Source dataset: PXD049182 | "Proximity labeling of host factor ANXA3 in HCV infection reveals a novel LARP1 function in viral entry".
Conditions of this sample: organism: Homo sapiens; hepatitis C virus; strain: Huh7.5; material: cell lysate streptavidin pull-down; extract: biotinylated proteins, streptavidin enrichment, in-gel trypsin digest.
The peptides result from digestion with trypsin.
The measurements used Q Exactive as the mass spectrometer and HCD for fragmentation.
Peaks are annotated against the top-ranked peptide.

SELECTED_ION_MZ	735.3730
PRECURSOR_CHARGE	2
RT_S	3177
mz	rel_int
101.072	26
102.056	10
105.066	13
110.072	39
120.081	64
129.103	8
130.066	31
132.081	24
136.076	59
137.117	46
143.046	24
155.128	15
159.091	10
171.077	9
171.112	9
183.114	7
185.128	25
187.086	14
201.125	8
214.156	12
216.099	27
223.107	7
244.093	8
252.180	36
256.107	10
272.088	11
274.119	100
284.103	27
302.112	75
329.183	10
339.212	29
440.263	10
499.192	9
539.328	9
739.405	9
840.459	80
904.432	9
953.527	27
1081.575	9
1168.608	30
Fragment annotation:
imm Q	101.072
imm E	102.056
y1-H2O	137.117
y1	155.128
imm W	159.091
int VT-H2O	183.114
int VT	201.125
int SQ	216.099
y2	252.180
a2	274.119
b2-H2O	284.103
b2	302.112
int SQI	329.183
y3	339.212
y4	440.263
b4-H2O	499.192
y5	539.328
y7	739.405
y8	840.459
y9	953.527
y11	1168.608
Interpretation: DWSQITAEVTSPK[Label:13C(6)15N(2)]
Est. probability: 99%
Molecular formula: C58[13C]6H100N14[15N]2O23 | Calculated mass: 1468.7289 Da | Precursor error: +1.7 ppm | Observed mass: 1468.731 Da | Residues whose order the peaks leave open: D1-W2, S3-Q4, A7-E8